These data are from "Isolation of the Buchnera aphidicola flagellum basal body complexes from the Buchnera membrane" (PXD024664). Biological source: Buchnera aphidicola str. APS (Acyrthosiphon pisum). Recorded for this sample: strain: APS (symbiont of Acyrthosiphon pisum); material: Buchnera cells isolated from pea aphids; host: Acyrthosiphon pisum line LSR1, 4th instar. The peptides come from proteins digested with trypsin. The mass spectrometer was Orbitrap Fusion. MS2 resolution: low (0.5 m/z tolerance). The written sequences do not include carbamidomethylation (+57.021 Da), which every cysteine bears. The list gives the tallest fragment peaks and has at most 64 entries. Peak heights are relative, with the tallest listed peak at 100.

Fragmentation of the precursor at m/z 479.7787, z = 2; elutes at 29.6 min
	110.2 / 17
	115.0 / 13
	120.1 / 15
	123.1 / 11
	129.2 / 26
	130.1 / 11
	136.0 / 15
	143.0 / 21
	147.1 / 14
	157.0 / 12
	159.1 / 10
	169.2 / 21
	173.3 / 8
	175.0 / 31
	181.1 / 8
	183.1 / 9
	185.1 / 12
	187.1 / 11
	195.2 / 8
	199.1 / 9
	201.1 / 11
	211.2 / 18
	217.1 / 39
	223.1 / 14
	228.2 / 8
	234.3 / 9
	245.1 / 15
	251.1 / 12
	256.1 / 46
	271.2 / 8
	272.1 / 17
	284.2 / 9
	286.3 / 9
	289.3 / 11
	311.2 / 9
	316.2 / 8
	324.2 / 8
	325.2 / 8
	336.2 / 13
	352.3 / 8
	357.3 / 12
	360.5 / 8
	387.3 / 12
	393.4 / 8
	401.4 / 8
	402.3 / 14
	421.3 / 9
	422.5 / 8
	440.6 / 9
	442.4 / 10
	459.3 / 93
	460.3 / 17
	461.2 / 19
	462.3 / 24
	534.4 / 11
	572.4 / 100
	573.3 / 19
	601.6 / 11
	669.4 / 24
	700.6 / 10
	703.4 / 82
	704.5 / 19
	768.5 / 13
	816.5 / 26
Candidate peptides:
1. AALMLGINR (99%)
Chemical formula: C41H75N13O11S
Explained intensity: 47%
Backbone bonds with an ion: 7 of 8
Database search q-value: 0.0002
Observed mass: 957.543 Da
Order not fixed by the main ion series: none
Peak labels:
175.0	y1 +R
289.3	y2 +N
402.3	y3 +I
459.3	y4 +G
572.4	y5 +L
703.4	y6 +M
352.3	y6++
816.5	y7 +L
143.0	b2 +AA
256.1	b3 +L
271.2	y2-H2O
272.1	y2-NH3
115.0	a2
228.2	a3
460.3	y4 isotope
573.3	y5 isotope
704.5	y6 isotope